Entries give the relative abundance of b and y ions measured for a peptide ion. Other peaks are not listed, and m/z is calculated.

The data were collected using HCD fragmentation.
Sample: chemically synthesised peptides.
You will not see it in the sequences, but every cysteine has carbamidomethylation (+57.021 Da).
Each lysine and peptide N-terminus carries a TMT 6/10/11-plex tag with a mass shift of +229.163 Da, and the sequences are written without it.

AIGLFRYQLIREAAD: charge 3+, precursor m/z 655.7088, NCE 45
134.045	19	y1
205.082	15	y2
301.207	53	b1
414.291	29	b2
444.287	12	b6^2
471.313	100	b3
525.819	6	b7^2
561.263	13	y5
584.397	65	b4
589.848	52	b8^2
674.347	15	y6
691.365	4	y11^2
702.932	14	b10^2
731.465	17	b5
787.431	17	y7
832.960	4	y14^2
915.489	12	y8
1078.553	18	y9

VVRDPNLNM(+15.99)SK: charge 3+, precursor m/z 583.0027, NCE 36
292.708	7	b3^2
329.239	9	b1
350.221	100	b4^2
362.697	1	y4^2
376.276	29	y1
398.748	1	b5^2
428.307	7	b2
455.769	14	b6^2
463.308	34	y2
476.260	1	y6^2
512.311	10	b7^2
524.787	2	y7^2
569.333	22	b8^2
584.408	1	b3
610.343	8	y3
642.850	3	b9^2
699.435	15	b4
709.885	5	y10^2
724.386	8	y4
837.470	2	y5
910.531	5	b6
1023.615	3	b7
1048.566	9	y7
1137.658	4	b8

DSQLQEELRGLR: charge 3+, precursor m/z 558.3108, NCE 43
175.119	63	y1
251.166	4	y4^2
288.203	6	y2
307.708	43	y5^2
345.197	16	b1
345.224	24	y3
372.230	13	y6^2
432.229	38	b2
436.751	4	y7^2
500.780	4	y8^2
557.322	6	y9^2
560.288	100	b3
614.410	4	y5
621.352	2	y10^2
664.868	35	y11^2
673.372	26	b4
693.365	5	b10^2
743.452	2	y6
749.907	4	b11^2
801.430	9	b5
872.495	2	y7
930.473	4	b6
1000.553	2	y8
1059.516	3	b7
1113.637	1	y9